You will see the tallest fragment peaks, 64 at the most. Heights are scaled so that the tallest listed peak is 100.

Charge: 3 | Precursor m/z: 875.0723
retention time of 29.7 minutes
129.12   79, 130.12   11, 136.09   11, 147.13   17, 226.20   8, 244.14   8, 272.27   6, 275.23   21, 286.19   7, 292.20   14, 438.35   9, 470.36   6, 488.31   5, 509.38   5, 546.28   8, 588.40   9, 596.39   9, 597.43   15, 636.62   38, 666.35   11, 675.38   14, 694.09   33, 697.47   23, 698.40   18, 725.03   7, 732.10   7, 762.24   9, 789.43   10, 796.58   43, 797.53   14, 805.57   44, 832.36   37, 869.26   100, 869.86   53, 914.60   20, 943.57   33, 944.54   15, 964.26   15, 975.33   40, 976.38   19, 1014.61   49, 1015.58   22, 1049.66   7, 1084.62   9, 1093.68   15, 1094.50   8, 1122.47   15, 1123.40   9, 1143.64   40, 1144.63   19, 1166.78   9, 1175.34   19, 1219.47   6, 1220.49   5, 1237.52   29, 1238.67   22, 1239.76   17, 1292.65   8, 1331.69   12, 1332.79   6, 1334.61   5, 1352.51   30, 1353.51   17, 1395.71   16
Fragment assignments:
147.13,y1 +K
275.23,y2 +K
438.35,y3 +Y
509.38,y4 +A
596.39,y5 +S
697.47,y6 +T
796.58,y7 +V
943.57,y8 +F
1014.61,y9 +A
1143.64,y10 +E
636.62,y11²⁺ +K
694.09,y12²⁺ +D
286.19,b2 +ER
546.28,b4 +EM
675.38,b5 +E
789.43,b6 +N
488.31,b8²⁺ +GE
1122.47,b9 +F
1237.52,b10 +D
1352.51,b11 +D
805.57,b13²⁺ +KE
914.60,b15²⁺ +AF
964.26,b16²⁺ +V
1093.68,b19²⁺ +TSA
1175.34,b20²⁺ +Y
129.12,y1-H2O
1219.47,b10-H2O
1334.61,b11-H2O
1084.62,b19-H2O²⁺
975.33,b8 or y17²⁺
869.26,prec-H2O³⁺
136.09,immonium Y
797.53,y7 M+1
944.54,y8 M+1
1015.58,y9 M+1
1123.40,b9 M+1
1144.63,y10 M+1
1238.67,b10 M+1
1353.51,b11 M+1
Assignment: EREMENGEFDDKEAFVTSAYKK
Probability correct: 99%
Modifications: none | Calculated monoisotopic mass: 2622.1908 Da | Mass error: +1.6 ppm | Matched intensity: 74% | Bonds covered: 18 of 21 | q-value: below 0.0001 | Protein match: Nuclear speckle splicing regulatory protein 1 (Nsrp1, Q5NCR9) | Residues: 128-149 | Neutral mass: 2622.195 Da | Order taken from the database: E1-R2, E3-M4, G7-E8

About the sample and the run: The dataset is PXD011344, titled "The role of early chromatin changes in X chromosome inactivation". In terms of species, the sample is from Mus musculus. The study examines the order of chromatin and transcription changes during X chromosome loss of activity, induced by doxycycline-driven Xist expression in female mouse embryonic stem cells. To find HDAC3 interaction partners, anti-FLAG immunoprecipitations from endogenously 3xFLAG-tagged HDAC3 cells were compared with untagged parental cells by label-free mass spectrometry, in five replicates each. Recorded for this sample: strain: TX1072 female embryonic stem cell line or derived clone; material: embryonic stem cell nuclear extract; extract: anti-FLAG immunoprecipitation, on-bead digest. Digestion of the proteins employed trypsin. Mass spectrometer: Orbitrap Fusion. Fragmentation method: HCD. MS2 resolution: low (0.5 m/z tolerance).